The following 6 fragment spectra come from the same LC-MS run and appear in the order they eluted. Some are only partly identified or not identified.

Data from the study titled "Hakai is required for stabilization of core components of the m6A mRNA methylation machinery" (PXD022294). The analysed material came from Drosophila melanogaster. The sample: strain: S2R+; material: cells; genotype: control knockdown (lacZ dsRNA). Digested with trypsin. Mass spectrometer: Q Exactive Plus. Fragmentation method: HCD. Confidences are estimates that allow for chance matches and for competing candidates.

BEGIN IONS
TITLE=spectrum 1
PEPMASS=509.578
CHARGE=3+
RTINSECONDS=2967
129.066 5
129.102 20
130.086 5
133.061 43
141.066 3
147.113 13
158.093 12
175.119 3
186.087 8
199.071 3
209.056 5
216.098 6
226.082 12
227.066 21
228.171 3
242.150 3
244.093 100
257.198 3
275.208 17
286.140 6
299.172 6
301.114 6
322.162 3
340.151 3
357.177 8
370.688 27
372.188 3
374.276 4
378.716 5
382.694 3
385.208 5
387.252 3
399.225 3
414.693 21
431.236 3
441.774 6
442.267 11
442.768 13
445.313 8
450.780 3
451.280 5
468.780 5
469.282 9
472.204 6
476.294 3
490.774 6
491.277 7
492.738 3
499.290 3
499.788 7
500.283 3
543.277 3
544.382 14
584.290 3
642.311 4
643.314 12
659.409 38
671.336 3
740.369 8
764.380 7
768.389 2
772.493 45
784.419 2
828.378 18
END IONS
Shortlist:
1. NALNEGVPM[Oxidation]QGHSR picked at isotope +1 (low)
Peak labels: 158.093: a2, 175.119: y1, 186.087: b2, 299.172: b3, 382.694: y7-CH4SO(2+), 414.693: y7(2+), 492.738: y9(2+), 584.290: y5, 764.380: y7-CH4SO, 828.378: y7

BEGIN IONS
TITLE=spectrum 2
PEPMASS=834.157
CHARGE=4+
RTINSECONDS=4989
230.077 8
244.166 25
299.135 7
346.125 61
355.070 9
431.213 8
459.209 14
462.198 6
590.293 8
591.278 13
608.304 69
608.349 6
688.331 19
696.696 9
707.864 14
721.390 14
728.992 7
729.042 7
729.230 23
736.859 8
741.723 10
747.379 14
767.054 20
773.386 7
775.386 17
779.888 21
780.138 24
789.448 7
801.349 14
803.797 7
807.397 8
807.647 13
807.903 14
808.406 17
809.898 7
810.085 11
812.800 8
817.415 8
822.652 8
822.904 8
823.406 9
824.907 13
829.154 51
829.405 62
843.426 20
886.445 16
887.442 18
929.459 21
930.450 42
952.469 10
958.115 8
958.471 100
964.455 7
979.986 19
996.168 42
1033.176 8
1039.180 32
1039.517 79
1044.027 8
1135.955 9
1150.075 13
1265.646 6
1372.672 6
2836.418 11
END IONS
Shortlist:
1. SEELSEETKPDKVSSAAESDRPVTETSPTPK picked at isotope +2 (fairly high)
PTMs: none
Chemical formula: C138H227N37O58
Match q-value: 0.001
Order not shown by the fragments: S1-E2, E7-K9, P10-D11, A17-E18, S19-T29, P30-K31
Peak labels: 244.166: y2, 346.125: b3, 431.213: a4, 459.209: b4, 707.864: y13(2+), 736.859: b13(2+), 747.379: y28(4+), 767.054: y22(3+), 807.903: y15(2+), 808.406: y15(2+) isotope, 829.154: p-H2O(4+), 829.405: p-NH3(4+), 843.426: y16(2+), 886.445: y25(3+), 929.459: y26(3+), 930.450: y18(2+), 958.471: y27(3+), 979.986: y19(2+), 996.168: y28(3+), 1039.180: y29(3+), 1039.517: y29(3+) isotope, 1044.027: y20(2+), 1150.075: y22(2+)

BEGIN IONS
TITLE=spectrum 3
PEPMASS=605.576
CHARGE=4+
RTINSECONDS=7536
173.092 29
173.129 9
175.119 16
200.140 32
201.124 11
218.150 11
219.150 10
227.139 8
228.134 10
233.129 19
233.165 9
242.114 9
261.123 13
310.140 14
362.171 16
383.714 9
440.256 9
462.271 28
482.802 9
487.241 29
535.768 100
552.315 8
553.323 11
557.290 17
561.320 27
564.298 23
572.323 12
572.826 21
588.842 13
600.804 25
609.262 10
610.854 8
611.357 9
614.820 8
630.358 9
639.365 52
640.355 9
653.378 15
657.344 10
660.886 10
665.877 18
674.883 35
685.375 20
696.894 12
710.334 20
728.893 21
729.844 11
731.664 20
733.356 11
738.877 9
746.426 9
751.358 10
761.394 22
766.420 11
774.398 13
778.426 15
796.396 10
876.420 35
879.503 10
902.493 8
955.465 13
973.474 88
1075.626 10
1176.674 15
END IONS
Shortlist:
1. TATGGKLHIIEVGAPPN[Deamidated]GNQPFAK picked at isotope +1 (fairly high)
PTMs: deamidation on N17
Chemical formula: C108H172N30O33
Order not shown by the fragments: T1-A2, T3-H8, I10-E11, G18-Q20, P21-F22, A23-K24
Peak labels: 173.092: b2, 200.140: y2-H2O, 201.124: y2-NH3, 218.150: y2, 228.134: internal VGA, 310.140: internal PPN[Deamidated], 383.714: b8(2+), 440.256: b9(2+), 462.271: y4, 487.241: y9(2+), 535.768: y10(2+), 552.315: b11-H2O(2+), 561.320: b11(2+), 609.262: internal PPN[Deamidated]GNQ, 610.854: b12(2+), 611.357: b7-H2O, 630.358: b13-H2O(2+), 639.365: b13(2+), 665.877: b14-H2O(2+), 674.883: b14(2+), 761.394: y7, 766.420: b8, 876.420: y8, 879.503: b9, 973.474: y9

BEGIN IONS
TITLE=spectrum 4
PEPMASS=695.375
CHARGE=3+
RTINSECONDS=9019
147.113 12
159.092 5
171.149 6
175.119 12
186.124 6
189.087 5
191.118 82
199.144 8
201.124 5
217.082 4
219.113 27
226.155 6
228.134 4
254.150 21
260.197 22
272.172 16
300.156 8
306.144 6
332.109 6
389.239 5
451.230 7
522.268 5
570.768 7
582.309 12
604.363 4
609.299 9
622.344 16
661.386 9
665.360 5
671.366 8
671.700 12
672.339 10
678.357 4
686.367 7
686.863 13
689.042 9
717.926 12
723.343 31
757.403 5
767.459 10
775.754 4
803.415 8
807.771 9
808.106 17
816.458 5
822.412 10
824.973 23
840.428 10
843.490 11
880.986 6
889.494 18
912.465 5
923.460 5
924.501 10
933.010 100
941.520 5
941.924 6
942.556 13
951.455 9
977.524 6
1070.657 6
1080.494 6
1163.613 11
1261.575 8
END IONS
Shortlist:
1. AFSEDVLNHKVQLNVELK picked at isotope +1 (fairly high)
PTMs: none
Chemical formula: C93H151N25O29
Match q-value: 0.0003
Order not shown by the fragments: Q12-V15
Peak labels: 147.113: y1, 189.087: internal SE-CO, 191.118: a2, 217.082: internal SE, 219.113: b2, 228.134: internal LN, 260.197: y2, 306.144: b3, 332.109: internal SED, 389.239: y3, 604.363: y10(2+), 622.344: y16(3+), 661.386: y11(2+), 671.366: y17(3+), 671.700: y17(3+) isotope, 689.042: p-H2O(3+), 717.926: y12(2+), 767.459: y13(2+), 816.458: y14-NH3(2+), 824.973: y14(2+), 843.490: y7, 880.986: y15-NH3(2+), 889.494: y15(2+), 912.465: b16(2+), 924.501: y16-NH3(2+), 933.010: y16(2+), 942.556: y8, 1070.657: y9

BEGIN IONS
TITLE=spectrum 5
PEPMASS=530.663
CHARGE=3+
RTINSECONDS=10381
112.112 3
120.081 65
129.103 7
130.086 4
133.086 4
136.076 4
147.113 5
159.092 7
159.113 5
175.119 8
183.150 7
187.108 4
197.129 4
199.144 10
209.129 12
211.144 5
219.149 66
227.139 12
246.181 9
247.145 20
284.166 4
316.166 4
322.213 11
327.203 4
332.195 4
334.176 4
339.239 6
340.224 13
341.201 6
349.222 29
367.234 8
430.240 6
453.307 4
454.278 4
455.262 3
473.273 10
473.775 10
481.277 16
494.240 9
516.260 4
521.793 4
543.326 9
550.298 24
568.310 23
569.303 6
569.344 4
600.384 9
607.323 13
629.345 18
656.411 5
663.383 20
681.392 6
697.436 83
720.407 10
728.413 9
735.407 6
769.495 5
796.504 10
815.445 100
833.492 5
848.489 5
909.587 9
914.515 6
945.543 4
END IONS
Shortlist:
1. [Delta:H(2)C(2)]-LGGINSILVPSIRPK (fairly high)
PTMs: an acetaldehyde adduct on the N-terminus
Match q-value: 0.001
Order not shown by the fragments: L1-G2, G3-I4, S11-P14
Peak labels: 112.112: a1, 129.103: y1-H2O, 130.086: y1-NH3, 147.113: y1, 197.129: b2, 227.139: y2-NH3, 339.239: a4, 349.222: y6(2+), 367.234: b4, 454.278: internal PSIR, 481.277: b5, 550.298: b6-H2O, 568.310: b6, 600.384: y5, 663.383: b7-H2O, 681.392: b7, 697.436: y6, 796.504: y7, 909.587: y8

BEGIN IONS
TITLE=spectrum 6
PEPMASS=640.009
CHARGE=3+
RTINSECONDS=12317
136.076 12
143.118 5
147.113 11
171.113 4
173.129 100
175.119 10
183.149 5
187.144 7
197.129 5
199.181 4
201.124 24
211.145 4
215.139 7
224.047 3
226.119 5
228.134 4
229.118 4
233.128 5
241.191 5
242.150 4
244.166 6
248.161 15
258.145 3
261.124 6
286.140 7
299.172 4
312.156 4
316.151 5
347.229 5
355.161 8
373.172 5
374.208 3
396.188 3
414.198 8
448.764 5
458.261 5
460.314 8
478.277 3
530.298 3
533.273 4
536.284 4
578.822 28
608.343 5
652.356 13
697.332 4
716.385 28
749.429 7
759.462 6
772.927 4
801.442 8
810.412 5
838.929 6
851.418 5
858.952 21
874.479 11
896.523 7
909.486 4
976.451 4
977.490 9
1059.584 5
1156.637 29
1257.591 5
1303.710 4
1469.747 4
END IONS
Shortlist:
1. SIN[Deamidated]GLGAFPYHLADIVTK picked at isotope +1 (fairly high)
PTMs: deamidation on N3
Chemical formula: C89H137N21O26
Order not shown by the fragments: S1-I2, G6-A7, L12-D14
Peak labels: 136.076: imm(Y), 143.118: internal GL-CO, 147.113: y1, 171.113: internal GL, 173.129: a2, 201.124: b2, 228.134: internal GLG, 229.118: internal IN[Deamidated], 233.128: internal PY-CO, 242.150: internal LGA, 248.161: y2, 261.124: internal PY, 286.140: internal IN[Deamidated]G, 299.172: internal GLGA, 316.151: b3, 347.229: y3, 355.161: b4-H2O, 373.172: b4, 448.764: y8(2+), 460.314: y4, 530.298: y9(2+), 578.822: y10(2+), 652.356: y11(2+), 697.332: internal PYHLAD, 716.385: y13(2+), 759.462: y7, 772.927: y14(2+), 801.442: y15(2+), 858.952: y16(2+), 896.523: y8, 1059.584: y9, 1156.637: y10, 1303.710: y11